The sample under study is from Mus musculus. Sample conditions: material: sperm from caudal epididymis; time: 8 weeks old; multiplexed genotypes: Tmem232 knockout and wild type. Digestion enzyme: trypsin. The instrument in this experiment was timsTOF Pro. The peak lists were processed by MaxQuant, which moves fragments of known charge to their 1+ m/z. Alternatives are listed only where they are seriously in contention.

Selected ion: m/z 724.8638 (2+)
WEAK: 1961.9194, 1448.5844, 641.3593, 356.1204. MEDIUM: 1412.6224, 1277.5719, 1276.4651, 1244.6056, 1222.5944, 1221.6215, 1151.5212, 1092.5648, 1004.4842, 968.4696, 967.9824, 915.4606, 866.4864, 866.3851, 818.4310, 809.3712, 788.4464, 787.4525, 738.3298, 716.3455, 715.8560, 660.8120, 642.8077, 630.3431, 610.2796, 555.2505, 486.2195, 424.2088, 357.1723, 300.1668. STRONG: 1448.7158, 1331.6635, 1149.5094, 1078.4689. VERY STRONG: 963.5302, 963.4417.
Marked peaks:
ion	m/z
b3+	357.1723
b4+	486.2195
y5+	641.3593
prec-H2O++	715.8560
y7+	866.4864
y8+	963.5302
y9+	1092.5648
y10+	1221.6215
y11-H2O+	1331.6635
Possible peptides:
- VQEEPPQTFFVK - strong
Molecular formula: C68H101N15O20 | Matched intensity: 32% | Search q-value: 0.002 | Protein: Cystatin E2 (Cstdc2, Q9D264) | Position in protein: 69-80 | Protein's organism: Mus musculus | Neutral mass: 1447.713 Da | Stretches of unproven order: V1-Q2, P6-Q7, T8-K12